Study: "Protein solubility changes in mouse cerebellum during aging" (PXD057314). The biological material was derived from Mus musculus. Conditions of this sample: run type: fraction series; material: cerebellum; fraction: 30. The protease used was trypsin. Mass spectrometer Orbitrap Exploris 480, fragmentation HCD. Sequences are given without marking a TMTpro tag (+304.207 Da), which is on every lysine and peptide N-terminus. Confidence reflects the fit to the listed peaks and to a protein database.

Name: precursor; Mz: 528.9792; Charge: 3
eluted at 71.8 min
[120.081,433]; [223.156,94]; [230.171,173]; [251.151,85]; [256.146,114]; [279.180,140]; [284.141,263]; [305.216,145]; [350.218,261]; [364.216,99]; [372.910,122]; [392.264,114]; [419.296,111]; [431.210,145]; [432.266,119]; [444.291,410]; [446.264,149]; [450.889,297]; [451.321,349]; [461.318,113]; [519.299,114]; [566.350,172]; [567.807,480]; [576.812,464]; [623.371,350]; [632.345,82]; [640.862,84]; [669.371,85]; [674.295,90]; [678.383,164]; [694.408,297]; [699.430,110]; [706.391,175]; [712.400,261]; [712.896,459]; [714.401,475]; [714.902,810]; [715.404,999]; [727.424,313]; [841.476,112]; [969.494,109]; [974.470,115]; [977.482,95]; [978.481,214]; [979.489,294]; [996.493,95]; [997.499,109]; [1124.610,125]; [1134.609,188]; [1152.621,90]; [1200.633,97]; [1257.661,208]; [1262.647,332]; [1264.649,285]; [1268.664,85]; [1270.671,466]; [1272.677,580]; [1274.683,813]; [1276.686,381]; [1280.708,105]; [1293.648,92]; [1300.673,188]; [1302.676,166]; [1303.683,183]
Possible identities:
1) RPWFAGDK [firm]
Molecular formula: C62[13C]14H115N15[15N]4O17; Cleavages seen: 6 of 7; Order not fixed by the main ion series: P2-W3
Ion assignments:
- immonium F, 120.081
- tag ion, 305.216
- b(3)-NH3(2+), 364.216
- int. PWF, 431.210
- b(4)(2+), 446.264
- y(1), 451.321
- b(1), 461.318
- y(2), 566.350
- b(7)(2+), 567.807
- y(3), 623.371
- int. PWFAGD, 674.295
- y(4), 694.408
- b(3)-NH3, 727.424
- y(5), 841.476
- y(7), 1124.610
- b(7), 1134.609